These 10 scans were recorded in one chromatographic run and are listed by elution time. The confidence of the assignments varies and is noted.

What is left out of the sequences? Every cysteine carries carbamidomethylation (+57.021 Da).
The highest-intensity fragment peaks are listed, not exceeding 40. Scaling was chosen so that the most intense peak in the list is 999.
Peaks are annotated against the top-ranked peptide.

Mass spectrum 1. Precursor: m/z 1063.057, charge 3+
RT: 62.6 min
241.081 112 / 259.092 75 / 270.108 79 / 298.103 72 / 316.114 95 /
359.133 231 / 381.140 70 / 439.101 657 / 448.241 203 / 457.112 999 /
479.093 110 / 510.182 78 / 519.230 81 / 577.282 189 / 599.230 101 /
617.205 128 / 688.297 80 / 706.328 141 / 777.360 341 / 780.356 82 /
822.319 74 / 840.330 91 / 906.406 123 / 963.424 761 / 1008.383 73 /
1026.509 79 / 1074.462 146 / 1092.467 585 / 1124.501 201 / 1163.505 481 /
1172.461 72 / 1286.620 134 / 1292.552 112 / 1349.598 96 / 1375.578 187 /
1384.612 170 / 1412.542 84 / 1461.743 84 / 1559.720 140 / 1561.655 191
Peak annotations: [(963.42, "y9"), (1092.47, "y10"), (1163.51, "y11"), (777.36, "y7"), (448.24, "y4"), (1561.66, "y15-H3PO4"), (577.28, "y5"), (1375.58, "y13-H3PO4"), (1074.46, "y10-H2O"), (706.33, "y6"), (906.41, "y8"), (241.08, "int(EE-H2O)"), (1292.55, "y12"), (316.11, "int(EEG)"), (688.30, "y13-H3PO4++"), (259.09, "int(EE)"), (298.10, "int(EEG-H2O)"), (1172.46, "b11-H3PO4")]
Sequence: EGSS(ph)EKEEGEQEEGET(ph)EAEGEAEETEAK
Confidence: 0.45
Alternative assignments: EGS(ph)SEKEEGEQEEGET(ph)EAEGEAEETEAK (prob. 0.40)
The fragments leave the site open.
Neutral mass: 3186.149 Da

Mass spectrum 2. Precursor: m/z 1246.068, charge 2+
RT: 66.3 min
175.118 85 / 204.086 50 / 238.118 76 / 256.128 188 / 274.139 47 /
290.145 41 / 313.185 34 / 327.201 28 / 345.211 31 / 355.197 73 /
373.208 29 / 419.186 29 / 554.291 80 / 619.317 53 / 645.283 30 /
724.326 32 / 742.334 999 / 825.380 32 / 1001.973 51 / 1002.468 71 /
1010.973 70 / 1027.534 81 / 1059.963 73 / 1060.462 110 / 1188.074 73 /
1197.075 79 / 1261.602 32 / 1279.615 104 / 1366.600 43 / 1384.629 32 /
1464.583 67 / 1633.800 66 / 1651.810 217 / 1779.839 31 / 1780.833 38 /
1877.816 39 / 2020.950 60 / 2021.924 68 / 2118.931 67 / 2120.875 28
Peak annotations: [(742.33, "y6"), (1651.81, "b17-H3PO4"), (256.13, "b3-H2O"), (1060.46, "y19++ isotope"), (175.12, "y1"), (1027.53, "b11"), (554.29, "b12-NH3++"), (1197.08, "prec-H3PO4++"), (1059.96, "y19++"), (355.20, "b4-H2O"), (1010.97, "y19-H3PO4++"), (1464.58, "y12"), (2118.93, "y19"), (2020.95, "y19-H3PO4"), (274.14, "b3"), (1366.60, "y12-H3PO4"), (290.15, "y2"), (1877.82, "y16"), (1780.83, "y16-H3PO4 isotope"), (313.19, "int(PSK)"), (825.38, "y7-H3PO4"), (724.33, "y6-H2O"), (1779.84, "y16-H3PO4"), (345.21, "a4"), (645.28, "y5"), (419.19, "y3"), (373.21, "b4"), (327.20, "int(KTP)")]
Sequence: ATTVPGSPSKTPEEVST(ph)PPEEDR
Confidence: 0.85
Neutral mass: 2490.121 Da
Order not shown by the fragments: A1-T3, P5-S7, P8-T11, P12-T17, P19-E20

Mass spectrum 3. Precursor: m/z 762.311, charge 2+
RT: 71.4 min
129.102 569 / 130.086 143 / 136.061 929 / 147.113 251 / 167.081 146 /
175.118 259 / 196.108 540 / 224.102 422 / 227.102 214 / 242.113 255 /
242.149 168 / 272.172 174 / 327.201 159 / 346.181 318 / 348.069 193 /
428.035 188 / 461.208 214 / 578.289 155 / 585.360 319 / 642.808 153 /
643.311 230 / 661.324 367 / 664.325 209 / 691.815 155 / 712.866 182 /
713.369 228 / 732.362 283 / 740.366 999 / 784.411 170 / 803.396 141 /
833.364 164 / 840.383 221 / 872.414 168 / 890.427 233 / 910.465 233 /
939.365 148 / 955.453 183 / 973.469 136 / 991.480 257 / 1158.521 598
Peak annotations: [(661.32, "y6"), (346.18, "y3"), (732.36, "y7"), (175.12, "y1"), (242.11, "b3-H3PO4"), (890.43, "y9"), (643.31, "y6-H2O"), (461.21, "y4"), (872.41, "y9-H2O"), (803.40, "y8"), (973.47, "y10-H3PO4")]
Sequence: TAS(ph)LT(ph)SAASIDGNR
Confidence: 0.35
Alternative assignments: T(ph)ASLT(ph)SAASIDGNR (prob. 0.25); TAS(ph)LTS(ph)AASIDGNR (prob. 0.20); T(ph)ASLTS(ph)AASIDGNR (prob. 0.10)
The fragments leave the site open.
Neutral mass: 1522.607 Da

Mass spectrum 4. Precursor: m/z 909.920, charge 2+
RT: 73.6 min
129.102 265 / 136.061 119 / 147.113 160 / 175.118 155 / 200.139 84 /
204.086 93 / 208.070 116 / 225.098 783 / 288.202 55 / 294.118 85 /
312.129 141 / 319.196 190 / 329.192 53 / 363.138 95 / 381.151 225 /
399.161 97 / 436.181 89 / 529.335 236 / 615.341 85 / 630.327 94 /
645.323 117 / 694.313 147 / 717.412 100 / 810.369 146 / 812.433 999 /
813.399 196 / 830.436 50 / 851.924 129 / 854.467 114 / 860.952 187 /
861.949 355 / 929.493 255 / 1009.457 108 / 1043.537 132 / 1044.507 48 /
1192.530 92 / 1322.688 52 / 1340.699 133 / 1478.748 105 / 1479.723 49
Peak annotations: [(225.10, "b2"), (129.10, "y1-H2O"), (929.49, "y9"), (529.34, "y5"), (381.15, "b4-H3PO4"), (319.20, "y3"), (147.11, "y1"), (312.13, "b3"), (1340.70, "y13"), (1043.54, "y10"), (717.41, "y7"), (1192.53, "b12-H3PO4"), (294.12, "b3-H2O"), (200.14, "y2-H2O"), (1322.69, "y13-H2O")]
Sequence: SHSS(ph)PSLNPDTSPITAK
Confidence: 0.75
Alternative assignments: SHSSPS(ph)LNPDTSPITAK (prob. 0.20)
The fragments leave the site open.
Neutral mass: 1817.825 Da

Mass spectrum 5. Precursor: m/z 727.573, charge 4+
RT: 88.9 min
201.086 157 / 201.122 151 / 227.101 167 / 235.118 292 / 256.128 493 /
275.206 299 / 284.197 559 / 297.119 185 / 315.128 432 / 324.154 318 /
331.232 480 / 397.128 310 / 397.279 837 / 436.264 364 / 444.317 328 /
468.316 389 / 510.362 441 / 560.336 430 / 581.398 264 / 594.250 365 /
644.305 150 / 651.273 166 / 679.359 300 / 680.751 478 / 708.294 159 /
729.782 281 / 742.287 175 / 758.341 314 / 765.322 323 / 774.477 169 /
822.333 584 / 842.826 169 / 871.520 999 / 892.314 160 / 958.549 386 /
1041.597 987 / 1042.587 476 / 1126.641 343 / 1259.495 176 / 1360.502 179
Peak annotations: [(871.52, "y8"), (284.20, "int(IGL)"), (256.13, "int(PAS)"), (680.75, "b13-H3PO4++"), (560.34, "y5"), (958.55, "y9"), (436.26, "y8++"), (1126.64, "y11"), (324.15, "int(PPE)"), (275.21, "y2"), (1360.50, "b13-H3PO4"), (774.48, "y7"), (651.27, "b6"), (201.09, "b2")]
Sequence: AEPHSEDDSHDAS(ph)PPEPASPTIGLDKK
Confidence: 0.65
Alternative assignments: AEPHSEDDS(ph)HDASPPEPASPTIGLDKK (prob. 0.20); AEPHS(ph)EDDSHDASPPEPASPTIGLDKK (prob. 0.05)
The fragments leave the site open.
Neutral mass: 2906.263 Da

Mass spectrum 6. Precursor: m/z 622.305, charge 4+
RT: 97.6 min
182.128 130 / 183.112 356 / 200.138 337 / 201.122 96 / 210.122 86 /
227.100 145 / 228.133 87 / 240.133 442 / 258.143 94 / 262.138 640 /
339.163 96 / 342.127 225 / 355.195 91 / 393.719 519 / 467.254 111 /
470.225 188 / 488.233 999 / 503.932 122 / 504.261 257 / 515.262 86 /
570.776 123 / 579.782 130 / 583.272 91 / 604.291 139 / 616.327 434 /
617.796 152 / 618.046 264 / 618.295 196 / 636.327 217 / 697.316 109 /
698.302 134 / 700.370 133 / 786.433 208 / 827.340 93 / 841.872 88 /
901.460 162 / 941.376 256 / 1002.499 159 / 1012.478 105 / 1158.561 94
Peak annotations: -
Sequence: unknown
Neutral mass: 2485.191 Da
Seems to contain ions of: QVEKNDEDQKIEQDGIKPEDK/4 at m/z 622.06, with b2 228.13, y2 262.14, y4 488.23, y5 616.33, y7 786.43, y8 901.46, y10 1158.56

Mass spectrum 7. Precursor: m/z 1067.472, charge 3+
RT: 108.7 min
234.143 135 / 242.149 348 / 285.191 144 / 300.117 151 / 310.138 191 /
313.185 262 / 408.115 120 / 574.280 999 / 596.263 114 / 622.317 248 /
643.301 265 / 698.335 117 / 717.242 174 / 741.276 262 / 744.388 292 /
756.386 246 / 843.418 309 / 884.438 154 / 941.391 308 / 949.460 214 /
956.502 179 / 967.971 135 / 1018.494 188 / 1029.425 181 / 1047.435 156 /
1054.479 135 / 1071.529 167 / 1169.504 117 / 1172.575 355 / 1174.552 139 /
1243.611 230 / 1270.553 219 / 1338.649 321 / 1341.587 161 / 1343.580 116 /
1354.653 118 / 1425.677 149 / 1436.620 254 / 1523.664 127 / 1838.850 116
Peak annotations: [(574.28, "y6"), (1172.58, "y12-H3PO4"), (242.15, "b3"), (843.42, "y9-H3PO4"), (941.39, "y9"), (643.30, "y7-H3PO4"), (741.28, "y7"), (313.19, "b4"), (622.32, "b7-H3PO4"), (756.39, "y8-H3PO4"), (1243.61, "y13-H3PO4"), (1270.55, "y12"), (949.46, "b10-H3PO4"), (1029.43, "b10-H2O"), (956.50, "y10-H3PO4"), (1071.53, "y11-H3PO4"), (1341.59, "y13"), (1047.44, "b10"), (285.19, "a4"), (1054.48, "y10"), (234.14, "y2"), (1523.66, "y15-NH3"), (408.12, "int(PET(ph))"), (1169.50, "y11"), (1343.58, "b14")]
Sequence: AGLAPET(ph)PETPAGASETAQATDLSLS(ph)PGGESK
Confidence: 0.90
Neutral mass: 3199.394 Da
Order not shown by the fragments: A1-L3, P5-T10, P11-A14, S15-Q19, S24-L25, P27-E30, S31-K32

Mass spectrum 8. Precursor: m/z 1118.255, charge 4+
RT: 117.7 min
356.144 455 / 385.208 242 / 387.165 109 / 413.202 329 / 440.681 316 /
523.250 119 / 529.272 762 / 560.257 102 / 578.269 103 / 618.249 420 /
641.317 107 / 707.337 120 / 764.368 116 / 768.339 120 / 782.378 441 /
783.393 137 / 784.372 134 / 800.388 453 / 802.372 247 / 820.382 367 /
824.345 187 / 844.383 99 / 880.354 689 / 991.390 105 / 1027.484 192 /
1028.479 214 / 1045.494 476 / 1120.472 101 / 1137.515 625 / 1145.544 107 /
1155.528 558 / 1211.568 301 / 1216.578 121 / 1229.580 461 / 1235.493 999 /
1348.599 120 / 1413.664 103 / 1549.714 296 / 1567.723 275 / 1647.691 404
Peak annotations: [(1235.49, "y10"), (529.27, "y4"), (880.35, "y7"), (1137.52, "y10-H3PO4"), (1045.49, "b9"), (1229.58, "b11"), (356.14, "int(PEE)"), (782.38, "y7-H3PO4"), (618.25, "y10++"), (1647.69, "y14"), (820.38, "b7"), (413.20, "int(PSDL)"), (440.68, "y7++"), (1211.57, "b11-H2O"), (1549.71, "y14-H3PO4"), (802.37, "b7-H2O"), (1028.48, "b9-H2O isotope"), (1027.48, "b9-H2O"), (824.35, "y14++"), (523.25, "b9++"), (387.17, "b3-H2O"), (991.39, "y8-H2O")]
Sequence: EFQTGKEPQPSPPAQETGYSTLAQSYPSDLPEEPSS(ph)PQER
Confidence: 0.50
Alternative assignments: EFQTGKEPQPSPPAQETGYSTLAQSYPSDLPEEPS(ph)SPQER (prob. 0.10)
The fragments leave the site open.
Neutral mass: 4468.991 Da

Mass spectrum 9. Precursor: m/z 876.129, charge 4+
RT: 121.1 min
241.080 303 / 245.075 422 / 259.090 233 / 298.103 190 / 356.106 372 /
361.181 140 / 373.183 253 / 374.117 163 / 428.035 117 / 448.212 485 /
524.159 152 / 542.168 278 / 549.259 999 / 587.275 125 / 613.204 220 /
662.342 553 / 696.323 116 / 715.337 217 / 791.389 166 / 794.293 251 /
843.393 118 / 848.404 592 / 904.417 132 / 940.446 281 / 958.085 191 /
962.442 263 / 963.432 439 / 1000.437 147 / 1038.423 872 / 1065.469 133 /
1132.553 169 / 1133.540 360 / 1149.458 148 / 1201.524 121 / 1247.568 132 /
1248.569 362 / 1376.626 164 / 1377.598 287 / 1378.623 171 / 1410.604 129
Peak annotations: -
Sequence: not identified
Neutral mass: 3500.487 Da

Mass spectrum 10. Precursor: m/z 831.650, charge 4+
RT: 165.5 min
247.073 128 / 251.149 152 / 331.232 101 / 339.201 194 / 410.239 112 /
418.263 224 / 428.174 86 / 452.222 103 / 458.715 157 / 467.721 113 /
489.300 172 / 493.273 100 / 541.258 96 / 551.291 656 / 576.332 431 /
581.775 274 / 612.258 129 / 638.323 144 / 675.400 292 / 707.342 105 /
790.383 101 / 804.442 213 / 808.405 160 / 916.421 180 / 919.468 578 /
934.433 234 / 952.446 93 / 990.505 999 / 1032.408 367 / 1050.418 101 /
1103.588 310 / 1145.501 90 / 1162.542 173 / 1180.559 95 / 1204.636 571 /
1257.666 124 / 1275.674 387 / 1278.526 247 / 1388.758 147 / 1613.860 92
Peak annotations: [(990.51, "y10"), (551.29, "b5"), (919.47, "y9"), (1204.64, "y12"), (576.33, "y6"), (1275.67, "y13"), (1032.41, "b10-H2O"), (1103.59, "y11"), (675.40, "y7"), (1278.53, "b12"), (418.26, "y4"), (804.44, "y8"), (339.20, "int(PQL)"), (489.30, "y5"), (251.15, "b2"), (1388.76, "y14"), (638.32, "b6"), (247.07, "int(DM)"), (1257.67, "y13-H2O"), (410.24, "int(PQLA)"), (707.34, "b7-H3PO4"), (452.22, "b4"), (1050.42, "b10"), (331.23, "y3"), (1180.56, "b12-H3PO4"), (952.45, "b10-H3PO4"), (1613.86, "y16"), (1145.50, "b11-H2O"), (428.17, "int(DSPQ)")]
Sequence: HLSNVSS(ph)TGSIDMVDSPQLATLADEVSASLAK
Confidence: 0.60
Alternative assignments: HLSNVSST(ph)GSIDMVDSPQLATLADEVSASLAK (prob. 0.30)
The fragments leave the site open.
Neutral mass: 3322.571 Da

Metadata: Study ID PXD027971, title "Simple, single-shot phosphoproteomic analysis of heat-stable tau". Species listed for the study: Macaca mulatta and Rattus norvegicus. Sample details: material: dorsolateral prefrontal cortex; time: 15.5 years of age; age group: young; extract: heat-stable fraction, TiO2 phosphopeptide enrichment. Proteolytic enzyme: trypsin. MS/MS acquired on Q Exactive.